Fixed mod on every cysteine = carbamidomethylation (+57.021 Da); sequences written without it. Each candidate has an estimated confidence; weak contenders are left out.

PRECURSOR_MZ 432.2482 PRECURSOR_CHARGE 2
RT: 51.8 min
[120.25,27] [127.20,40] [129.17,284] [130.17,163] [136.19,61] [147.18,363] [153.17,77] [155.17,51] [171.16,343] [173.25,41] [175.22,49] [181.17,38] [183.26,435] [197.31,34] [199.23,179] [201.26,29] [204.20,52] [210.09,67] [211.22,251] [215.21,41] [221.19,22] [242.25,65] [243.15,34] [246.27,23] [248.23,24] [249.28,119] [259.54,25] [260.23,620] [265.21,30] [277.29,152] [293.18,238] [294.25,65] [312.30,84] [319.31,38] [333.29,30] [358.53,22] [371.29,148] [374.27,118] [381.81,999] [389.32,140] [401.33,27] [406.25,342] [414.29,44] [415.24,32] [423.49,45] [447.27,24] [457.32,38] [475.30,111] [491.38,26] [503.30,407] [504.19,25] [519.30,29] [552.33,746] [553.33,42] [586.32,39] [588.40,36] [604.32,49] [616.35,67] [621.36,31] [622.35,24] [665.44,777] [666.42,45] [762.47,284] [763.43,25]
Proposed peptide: TPLYEIK, 99%
Calculated monoisotopic mass: 862.4800 Da
Mass error: +2.1 ppm
Intensity explained: 62%
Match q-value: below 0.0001
Observed mass: 862.482 Da
Peak identities:
y1-18: 129.17
imm Y: 136.19
y1: 147.18
a2: 171.16
b2-18: 181.17
b2: 199.23
y2-18: 242.25
y2: 260.23
b3: 312.30
y5^2: 333.29
y3-18: 371.29
y6^2: 381.81
y3: 389.32
a4: 447.27
b4-18: 457.32
b4: 475.30
y4: 552.33
y4 isotope: 553.33
b5-18: 586.32
b5: 604.32
y5: 665.44
y5 isotope: 666.42
y6: 762.47
y6 isotope: 763.43

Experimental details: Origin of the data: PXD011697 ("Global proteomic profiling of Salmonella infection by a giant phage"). The specimen is from Salmonella phage SPN3US. Experimental condition: material: cells; medium: M9CA medium with glucose. Peptides were generated by digestion with trypsin. Tandem mass spectra were obtained on Orbitrap Fusion Lumos. Fragment masses are of low resolution, good to about 0.5 m/z.